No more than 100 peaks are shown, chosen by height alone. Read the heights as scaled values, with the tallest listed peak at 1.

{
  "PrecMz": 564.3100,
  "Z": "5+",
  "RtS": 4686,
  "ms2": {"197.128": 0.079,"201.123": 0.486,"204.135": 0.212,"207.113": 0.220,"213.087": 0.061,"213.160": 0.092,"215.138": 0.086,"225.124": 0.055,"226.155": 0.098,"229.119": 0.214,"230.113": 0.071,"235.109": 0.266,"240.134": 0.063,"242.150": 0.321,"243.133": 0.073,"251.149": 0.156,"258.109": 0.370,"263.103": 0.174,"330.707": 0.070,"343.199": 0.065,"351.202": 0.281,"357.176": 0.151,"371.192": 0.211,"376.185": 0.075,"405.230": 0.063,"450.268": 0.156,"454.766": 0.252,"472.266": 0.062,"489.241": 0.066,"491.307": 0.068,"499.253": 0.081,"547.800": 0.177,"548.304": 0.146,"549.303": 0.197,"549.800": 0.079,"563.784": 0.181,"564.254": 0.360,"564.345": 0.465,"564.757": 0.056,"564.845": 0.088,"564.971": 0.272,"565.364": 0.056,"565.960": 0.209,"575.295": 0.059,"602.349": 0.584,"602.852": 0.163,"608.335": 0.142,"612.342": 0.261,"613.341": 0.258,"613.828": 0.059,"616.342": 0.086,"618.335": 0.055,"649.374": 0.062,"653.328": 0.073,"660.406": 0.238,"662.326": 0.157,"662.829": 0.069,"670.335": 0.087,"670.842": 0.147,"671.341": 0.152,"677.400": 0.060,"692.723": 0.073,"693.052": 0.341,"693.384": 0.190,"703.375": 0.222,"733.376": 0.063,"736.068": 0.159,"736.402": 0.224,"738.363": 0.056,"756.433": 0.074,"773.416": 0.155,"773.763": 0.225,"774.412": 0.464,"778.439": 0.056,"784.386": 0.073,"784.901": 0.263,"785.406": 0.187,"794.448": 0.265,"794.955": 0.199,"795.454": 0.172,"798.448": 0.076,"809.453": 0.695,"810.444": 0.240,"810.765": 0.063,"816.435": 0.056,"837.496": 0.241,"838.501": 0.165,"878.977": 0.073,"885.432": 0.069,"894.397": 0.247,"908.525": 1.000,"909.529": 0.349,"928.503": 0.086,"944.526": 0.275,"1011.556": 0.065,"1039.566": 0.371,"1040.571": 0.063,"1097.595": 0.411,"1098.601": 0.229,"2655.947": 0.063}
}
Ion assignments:
mz,ion
204.135,y2
351.202,y3
450.268,y4
660.406,y6
330.707,y6^2
472.266,y9^2
1097.595,y11
549.303,y11^2
677.400,y13^2
794.448,y15^2
692.723,y19^3
773.416,y21^3
258.109,b3
371.192,b4
499.253,b5
612.342,b6
928.503,b17-H2O^2
230.113,a3
343.199,a4
357.176,internal DLQ
491.307,internal KPHK
549.800,y11^2 M+1
613.341,b6 M+1
693.052,y19^3 M+1
693.384,y19^3 M+2
794.955,y15^2 M+1
795.454,y15^2 M+2
1098.601,y11 M+1
Rank 1: AADLQLEMTQKPHKKPGPGEPLVFGK isolated at M+1, probability 0.90
Modifications: none | Elemental formula: C127H206N34O36S | Calculated monoisotopic mass: 2815.5055 Da | Share of listed intensity explained: 28% | Bond coverage: 13 of 25 | Protein match: Branched-chain-amino-acid aminotransferase, mitochondrial (BCAT2, O15382) | Position in protein: 34-59

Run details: The sample is from Homo sapiens. Sample conditions: material: colon mucosa biopsy (sigmoid); clinical group: healthy control; method: nanoLC C18, Q Exactive Plus, positive DDA, label-free. Cleaved with trypsin. Method used for fragmentation: HCD.